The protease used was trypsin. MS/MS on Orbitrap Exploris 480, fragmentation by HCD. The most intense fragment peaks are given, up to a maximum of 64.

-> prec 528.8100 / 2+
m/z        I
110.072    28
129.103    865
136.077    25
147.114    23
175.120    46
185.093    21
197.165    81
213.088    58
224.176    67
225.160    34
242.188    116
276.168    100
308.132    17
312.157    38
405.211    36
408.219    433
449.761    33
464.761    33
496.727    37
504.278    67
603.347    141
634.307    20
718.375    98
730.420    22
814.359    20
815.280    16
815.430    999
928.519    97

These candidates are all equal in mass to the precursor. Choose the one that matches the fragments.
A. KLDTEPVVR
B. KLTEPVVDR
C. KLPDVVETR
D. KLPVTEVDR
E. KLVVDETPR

C
b and y ions that find a matching peak: 6 for A, 6 for B, 11 for C, 7 for D and 6 for E.

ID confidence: 99%
Peak assignments: 175.120 -> y1+, 185.093 -> int(PD-CO), 213.088 -> int(PD), 224.176 -> b2-H2O+, 225.160 -> b2-NH3+, 242.188 -> b2+, 276.168 -> y2+, 312.157 -> int(PDV), 405.211 -> y3+, 408.219 -> y7++, 464.761 -> y8++, 504.278 -> y4+, 603.347 -> y5+, 718.375 -> y6+, 815.430 -> y7+, 928.519 -> y8+